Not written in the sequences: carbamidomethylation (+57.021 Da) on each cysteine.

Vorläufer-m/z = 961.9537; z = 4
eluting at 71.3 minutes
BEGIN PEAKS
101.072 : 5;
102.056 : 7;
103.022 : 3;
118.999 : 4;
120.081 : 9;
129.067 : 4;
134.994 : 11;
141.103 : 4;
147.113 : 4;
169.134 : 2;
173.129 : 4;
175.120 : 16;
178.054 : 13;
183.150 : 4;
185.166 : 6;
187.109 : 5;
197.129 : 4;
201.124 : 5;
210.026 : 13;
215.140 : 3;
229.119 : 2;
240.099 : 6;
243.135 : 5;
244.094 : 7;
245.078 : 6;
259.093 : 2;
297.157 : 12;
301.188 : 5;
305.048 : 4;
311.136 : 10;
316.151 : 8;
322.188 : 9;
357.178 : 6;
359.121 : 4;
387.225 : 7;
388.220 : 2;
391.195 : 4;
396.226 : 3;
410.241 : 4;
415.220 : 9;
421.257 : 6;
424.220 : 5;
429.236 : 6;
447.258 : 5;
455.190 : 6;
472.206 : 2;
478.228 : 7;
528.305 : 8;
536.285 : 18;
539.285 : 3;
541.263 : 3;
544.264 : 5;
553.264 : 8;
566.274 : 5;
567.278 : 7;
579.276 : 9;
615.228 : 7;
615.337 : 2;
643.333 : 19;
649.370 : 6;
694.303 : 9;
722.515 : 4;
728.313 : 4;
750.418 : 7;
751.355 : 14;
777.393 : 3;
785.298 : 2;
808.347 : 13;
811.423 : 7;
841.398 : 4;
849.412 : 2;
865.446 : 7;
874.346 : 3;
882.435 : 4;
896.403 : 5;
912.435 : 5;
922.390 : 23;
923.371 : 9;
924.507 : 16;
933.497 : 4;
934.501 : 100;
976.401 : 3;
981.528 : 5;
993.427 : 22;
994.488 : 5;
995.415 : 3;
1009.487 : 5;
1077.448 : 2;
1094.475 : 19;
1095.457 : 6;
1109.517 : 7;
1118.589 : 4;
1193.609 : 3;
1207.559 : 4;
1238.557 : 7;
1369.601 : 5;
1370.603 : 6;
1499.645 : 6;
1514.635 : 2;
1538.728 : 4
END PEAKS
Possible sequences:
* VTDVLDPALGPSDEELLASLDENDELTANNDTSSER: 0.99
Modifications: none
Formula: C158H254N42O69
Theoretical neutral mass: 3843.7658 Da
Cleavages seen: 19 of 35
Protein match: RecQ-mediated genome instability protein 1 (RMI1, Q9H9A7)
Location: 232-267
Stretches of unproven order: V1-T2, P7-A8, P11-E15, L16-E25, S34-E35
Fragment assignments: 922.390 [y8+]; 993.427 [y9+]; 643.333 [b6+]; 1094.475 [y10+]; 924.507 [b9+]; 175.120 [y1+]; 808.347 [y7+]; 694.303 [y6+]; 579.276 [y5+]; 415.220 [b4+]; 316.151 [b3+]; 528.305 [b5+]; 387.225 [a4+]; 102.056 [imm E]; 478.228 [y4+]; 811.423 [b8+]; 429.236 [int(TDVL)]; 981.528 [b10+]; 201.124 [b2+]; 391.195 [y3+]; 1538.728 [b15+]; 1207.559 [y11+]; 359.121 [int(DEN)]; 173.129 [a2+]; 976.401 [y9-NH3+]; 615.337 [a6+]; 1077.448 [y10-NH3+]; 472.206 [int(LDEN)]

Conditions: The sample was obtained from Homo sapiens. U2OS cells expressing lysine-deficient tagged SUMO; SUMO conjugates purified, digested, SUMO-modified peptides enriched and analysed unfractionated and in fractions by nanoLC-MS/MS on a Q Exactive HF. Sample details: strain: U2OS; material: cells; method: Q Exactive HF; fraction: F1. Digest: trypsin. Peptides were fragmented with HCD.